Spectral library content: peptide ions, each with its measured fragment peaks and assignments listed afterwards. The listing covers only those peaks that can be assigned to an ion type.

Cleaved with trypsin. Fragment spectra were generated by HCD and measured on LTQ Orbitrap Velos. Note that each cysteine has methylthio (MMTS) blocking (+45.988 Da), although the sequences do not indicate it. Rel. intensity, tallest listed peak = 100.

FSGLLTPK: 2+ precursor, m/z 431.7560
120.081 100 F immonium
129.102 4 y1-H2O
130.086 2 y1-NH3
143.118 2 int(GL-CO)
147.113 6 y1
171.113 3 int(GL)
207.113 14 a2
215.139 3 int(LT)
217.097 2 b2-H2O
226.155 4 y2-H2O
235.108 2 b2
244.166 34 y2
258.145 9 int(SGL)
274.119 3 b3-H2O
284.197 3 int(GLL)
292.130 1 b3
345.213 9 y3
371.229 2 int(SGLL)
385.245 2 int(GLLT)
440.287 2 y4-H2O
458.297 2 y4
628.403 4 y6
697.424 1 y7-H2O
715.432 7 y7
Match probability: 99%